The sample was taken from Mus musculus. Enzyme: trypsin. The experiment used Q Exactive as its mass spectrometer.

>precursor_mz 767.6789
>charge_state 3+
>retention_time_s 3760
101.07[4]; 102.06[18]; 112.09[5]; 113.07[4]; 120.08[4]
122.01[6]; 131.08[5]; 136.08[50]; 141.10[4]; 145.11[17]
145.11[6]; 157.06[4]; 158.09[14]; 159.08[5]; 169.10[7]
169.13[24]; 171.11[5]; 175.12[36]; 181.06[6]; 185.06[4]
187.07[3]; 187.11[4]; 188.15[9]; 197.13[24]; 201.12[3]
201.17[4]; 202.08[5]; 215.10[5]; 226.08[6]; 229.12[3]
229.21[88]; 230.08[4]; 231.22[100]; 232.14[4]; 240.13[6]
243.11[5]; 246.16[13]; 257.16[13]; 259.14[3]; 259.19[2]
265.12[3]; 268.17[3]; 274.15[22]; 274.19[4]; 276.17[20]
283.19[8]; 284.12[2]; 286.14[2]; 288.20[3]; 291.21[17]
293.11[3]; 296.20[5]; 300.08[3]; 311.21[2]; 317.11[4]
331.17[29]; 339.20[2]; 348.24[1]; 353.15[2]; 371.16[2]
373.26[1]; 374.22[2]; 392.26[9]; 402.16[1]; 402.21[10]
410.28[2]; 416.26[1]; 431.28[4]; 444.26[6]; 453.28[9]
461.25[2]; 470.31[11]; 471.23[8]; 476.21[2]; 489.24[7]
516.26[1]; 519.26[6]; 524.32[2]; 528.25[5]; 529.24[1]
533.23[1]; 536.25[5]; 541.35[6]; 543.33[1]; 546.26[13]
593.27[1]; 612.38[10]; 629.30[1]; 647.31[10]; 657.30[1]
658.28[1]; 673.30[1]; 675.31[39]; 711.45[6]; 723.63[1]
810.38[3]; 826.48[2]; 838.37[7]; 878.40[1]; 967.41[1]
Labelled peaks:
  175.12 y(1)+
  274.19 y(2)+
  373.26 y(3)+
  470.31 y(4)+
  541.35 y(5)+
  612.38 y(6)+
  711.45 y(7)+
  826.48 y(8)+
  274.15 b(1)+
  402.21 b(2)+
  489.24 b(3)+
  546.26 b(4)+
  675.31 b(5)+
  838.37 b(6)+
  967.41 b(7)+
  158.09 y(1)-NH3+
  257.16 y(2)-NH3+
  453.28 y(4)-NH3+
  524.32 y(5)-NH3+
  471.23 b(3)-H2O+
  528.25 b(4)-H2O+
  529.24 b(4)-NH3+
  657.30 b(5)-H2O+
  658.28 b(5)-NH3+
  246.16 a(1)+
  374.22 a(2)+
  461.25 a(3)+
  647.31 a(5)+
  810.38 a(6)+
  240.13 int(AAP)
  268.17 int(APV)
  286.14 int(DVA)
  296.20 int(PVV)
  317.11 int(SND)
  339.20 int(VAAP)
  402.16 int(QSGE)
  101.07 immonium Q
  102.06 immonium E
  112.09 immonium R-NH3
  136.08 immonium Y
  145.11 cleaved tag
Ranking:
  [iTRAQ4plex]-EQSGEYEC[Methylthio]SASNDVAAPVVR (99%)
Molecular formula: C91[13C]3H149N26[15N]O36S2; Theoretical neutral mass: 2300.0171 Da; Error: -1.0 ppm; Intensity explained: 43%; Bond coverage: 15 of 19; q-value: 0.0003